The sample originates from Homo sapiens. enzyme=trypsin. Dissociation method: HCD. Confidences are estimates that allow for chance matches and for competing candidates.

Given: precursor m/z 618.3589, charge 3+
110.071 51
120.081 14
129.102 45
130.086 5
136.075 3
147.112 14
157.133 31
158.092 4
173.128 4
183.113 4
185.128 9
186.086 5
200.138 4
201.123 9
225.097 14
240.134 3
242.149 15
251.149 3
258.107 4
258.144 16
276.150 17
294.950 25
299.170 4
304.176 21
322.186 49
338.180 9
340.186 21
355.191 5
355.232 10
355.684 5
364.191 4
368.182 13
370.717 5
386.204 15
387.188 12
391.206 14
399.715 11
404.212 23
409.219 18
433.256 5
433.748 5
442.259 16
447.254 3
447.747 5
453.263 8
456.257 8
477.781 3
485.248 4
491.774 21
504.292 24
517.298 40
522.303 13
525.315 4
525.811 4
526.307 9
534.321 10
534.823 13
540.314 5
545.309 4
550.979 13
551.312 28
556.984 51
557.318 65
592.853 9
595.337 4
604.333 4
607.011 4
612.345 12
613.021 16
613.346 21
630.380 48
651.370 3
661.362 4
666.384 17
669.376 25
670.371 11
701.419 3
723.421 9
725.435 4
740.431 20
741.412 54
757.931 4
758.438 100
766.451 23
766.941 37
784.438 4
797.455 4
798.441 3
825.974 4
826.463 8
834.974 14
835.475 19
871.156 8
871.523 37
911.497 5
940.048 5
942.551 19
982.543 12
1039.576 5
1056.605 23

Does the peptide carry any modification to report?
Nope.

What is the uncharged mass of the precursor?
Result 1852.055 Da; calc: (m/z − 1.00728) × 3.

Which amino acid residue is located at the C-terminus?
Lysine (K)

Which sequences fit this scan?
AIHSIFKNAIQLLQEK
Estimated probability: 0.99
Lower-ranked matches: none found

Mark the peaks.
110.07: imm. H | 120.08: imm. F | 129.10: y1-H2O | 130.09: y1-NH3 | 147.11: y1 | 157.13: a2 | 158.09: int(NA-CO) | 173.13: int(SI-CO) | 183.11: int(SI-H2O) | 185.13: b2 | 186.09: int(NA) | 201.12: int(SI) | 225.10: int(HS) | 242.15: int(IQ) | 251.15: int(IH) | 258.11: int(QE) | 258.14: y2-H2O | 276.15: y2 | 299.17: int(NAI) | 304.18: b3-H2O | 322.19: b3 | 338.18: int(IHS) | 355.23: int(IQL) | 370.72: y6-H2O(2+) | 386.20: y3-H2O | 387.19: y3-NH3 | 391.21: b4-H2O | 404.21: y3 | 409.22: b4 | 447.25: b8-H2O(2+) | 447.75: b8-NH3(2+) | 456.26: b8(2+) | 485.25: int(HSIF) | 491.77: b9(2+) | 504.29: b5-H2O | 517.30: y4 | 522.30: b5 | 556.98: y14(3+) | 557.32: y14(3+)+i | 592.85: y10(2+) | 612.35: b11(2+) | 613.35: y5-NH3 | 630.38: y5 | 651.37: b6-H2O | 666.38: y11(2+) | 669.38: b6 | 725.44: b13(2+) | 740.43: y6-H2O | 741.41: y6-NH3 | 757.93: y13-NH3(2+) | 758.44: y6 | 766.45: y13(2+) | 797.46: b7 | 825.97: y14-H2O(2+) | 826.46: y14-NH3(2+) | 834.97: y14(2+) | 835.48: y14(2+)+i | 871.52: y7 | 911.50: b8 | 942.55: y8 | 982.54: b9 | 1039.58: y9-NH3 | 1056.61: y9